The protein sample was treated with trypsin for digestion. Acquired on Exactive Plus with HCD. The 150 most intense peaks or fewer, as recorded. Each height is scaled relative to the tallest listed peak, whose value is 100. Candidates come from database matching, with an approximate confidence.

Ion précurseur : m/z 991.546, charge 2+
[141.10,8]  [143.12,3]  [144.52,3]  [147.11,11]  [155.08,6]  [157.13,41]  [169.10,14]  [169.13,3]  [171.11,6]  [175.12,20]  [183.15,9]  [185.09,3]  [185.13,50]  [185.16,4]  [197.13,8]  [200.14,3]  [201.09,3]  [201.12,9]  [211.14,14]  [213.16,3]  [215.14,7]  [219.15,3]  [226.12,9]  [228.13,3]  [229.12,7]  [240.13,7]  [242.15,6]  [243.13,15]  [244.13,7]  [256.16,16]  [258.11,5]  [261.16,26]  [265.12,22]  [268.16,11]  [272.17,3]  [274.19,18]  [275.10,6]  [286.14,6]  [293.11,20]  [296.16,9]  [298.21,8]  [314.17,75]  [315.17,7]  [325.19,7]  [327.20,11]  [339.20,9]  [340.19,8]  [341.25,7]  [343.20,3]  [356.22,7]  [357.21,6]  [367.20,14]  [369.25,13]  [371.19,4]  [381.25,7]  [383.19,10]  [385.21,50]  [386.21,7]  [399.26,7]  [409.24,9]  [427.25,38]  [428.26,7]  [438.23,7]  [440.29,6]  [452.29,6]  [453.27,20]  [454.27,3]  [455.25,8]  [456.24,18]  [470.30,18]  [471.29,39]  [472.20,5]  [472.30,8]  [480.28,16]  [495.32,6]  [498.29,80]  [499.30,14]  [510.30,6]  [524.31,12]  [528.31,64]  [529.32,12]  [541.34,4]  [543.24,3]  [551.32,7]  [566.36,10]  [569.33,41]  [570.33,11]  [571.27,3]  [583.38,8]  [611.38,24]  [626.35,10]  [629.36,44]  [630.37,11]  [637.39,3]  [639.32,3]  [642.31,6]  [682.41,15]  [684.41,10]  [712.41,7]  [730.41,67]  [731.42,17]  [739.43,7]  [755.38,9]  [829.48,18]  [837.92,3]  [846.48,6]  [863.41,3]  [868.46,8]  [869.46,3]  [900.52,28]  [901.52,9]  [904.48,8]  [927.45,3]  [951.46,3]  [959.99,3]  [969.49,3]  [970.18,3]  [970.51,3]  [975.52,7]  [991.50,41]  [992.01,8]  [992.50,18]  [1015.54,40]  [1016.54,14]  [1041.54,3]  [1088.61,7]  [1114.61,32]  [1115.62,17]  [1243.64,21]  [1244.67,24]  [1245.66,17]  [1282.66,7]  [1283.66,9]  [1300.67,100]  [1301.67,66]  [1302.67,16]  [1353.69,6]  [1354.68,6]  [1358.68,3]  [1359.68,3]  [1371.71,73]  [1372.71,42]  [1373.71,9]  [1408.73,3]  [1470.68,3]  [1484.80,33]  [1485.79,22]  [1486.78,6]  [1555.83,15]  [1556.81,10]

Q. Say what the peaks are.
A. y1 +K at 147.11, y2 +N at 261.16, y4 +PI at 471.29, y5 +G at 528.31, y6 +T at 629.36, y7 +T at 730.41, y8 +V at 829.48, y9 +A at 900.52, y10 +D at 1015.54, y11 +V at 1114.61, y12 +E at 1243.64, y13 +G at 1300.67, y14 +A at 1371.71, y15 +L at 1484.80, y16 +A at 1555.83, b2 +AI at 185.13, b3 +E at 314.17, b4 +L at 427.25, b5 +A at 498.29, b6 +L at 611.38, b7 +A at 682.41, b8 +G at 739.43, y2-NH3 at 244.13, y3-NH3 at 357.21, y13-H2O at 1282.66, y14-H2O at 1353.69, b3-H2O at 296.16, b4-H2O at 409.24, b5-H2O at 480.28, a2 at 157.13, a4 at 399.26, a6 at 583.38, internal AV-CO at 143.12, internal GP at 155.08, internal AV at 171.11, internal PI-CO at 183.15, internal IN-CO at 200.14, internal VT at 201.12, internal PI at 211.14, internal IE-CO at 215.14, internal IN at 228.13, internal EV at 229.12, internal LAG at 242.15, internal IE at 243.13, internal ALA at 256.16, internal AGE at 258.11, internal GPI at 268.16, internal GEV at 286.14, internal LAL at 298.21, internal PIN at 325.19, internal IEL at 356.22, internal LALA at 369.25, internal LAGE at 371.19, internal VDAV at 385.21, b3 isotope at 315.17, internal VDAV isotope at 386.21, b4 isotope at 428.26, y4 isotope at 472.30, b5 isotope at 499.30, y5 isotope at 529.32, y6 isotope at 630.37, y7 isotope at 731.42, y9 isotope at 901.52, y10 isotope at 1016.54, y11 isotope at 1115.62, y13-H2O isotope at 1283.66, y13 isotope at 1301.67, y13 2nd isotope at 1302.67, y14-H2O isotope at 1354.68, y14 isotope at 1372.71, y14 2nd isotope at 1373.71, y15 isotope at 1485.79

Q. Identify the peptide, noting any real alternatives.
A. AIELALAGEVDAVTTGPINK (very strong)

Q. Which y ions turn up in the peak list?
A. y1, y2, y4, y5, y6, y7, y8, y9, y10, y11, y12, y13, y14, y15 and y16.

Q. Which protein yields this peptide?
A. 4-hydroxythreonine-4-phosphate dehydrogenase (Moth_0727, Q2RKJ4), residues 107 to 126 (shared; other genes: 2).